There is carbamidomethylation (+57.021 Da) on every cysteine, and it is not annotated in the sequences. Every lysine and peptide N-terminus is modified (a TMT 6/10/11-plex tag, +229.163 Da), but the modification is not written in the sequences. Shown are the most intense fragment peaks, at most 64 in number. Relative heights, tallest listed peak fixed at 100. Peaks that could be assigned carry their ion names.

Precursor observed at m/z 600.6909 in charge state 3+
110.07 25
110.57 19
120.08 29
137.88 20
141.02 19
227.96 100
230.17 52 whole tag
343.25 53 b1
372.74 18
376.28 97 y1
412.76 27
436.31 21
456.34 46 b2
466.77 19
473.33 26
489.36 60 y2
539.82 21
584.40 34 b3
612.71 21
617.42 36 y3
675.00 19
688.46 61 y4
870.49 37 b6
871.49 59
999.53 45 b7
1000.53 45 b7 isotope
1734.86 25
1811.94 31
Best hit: LLQGNDEIAQLK, confident, 99%
Modifications: only the fixed ones
Chemical formula: C74[13C]8H140N18[15N]2O24
Calculated mass: 1799.0558 Da
Mass error: -2.8 ppm
Explained intensity: 53%
From protein: UDP-glucose:glycoprotein glucosyltransferase (Uggt, Q09332)
Protein positions: 296-307

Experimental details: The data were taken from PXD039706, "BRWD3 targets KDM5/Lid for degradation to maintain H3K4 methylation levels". Sample organism: Drosophila melanogaster. The sample: material: embryos; time: 18-24 h after egg laying; extract: anti-HA immunoprecipitation; mixed conditions: BRWD3-HA IP and Oregon-R control IP, 3 replicates each. Proteins were subjected to digestion with trypsin. The fragmentation method was HCD, and the measurements were made on Orbitrap Fusion.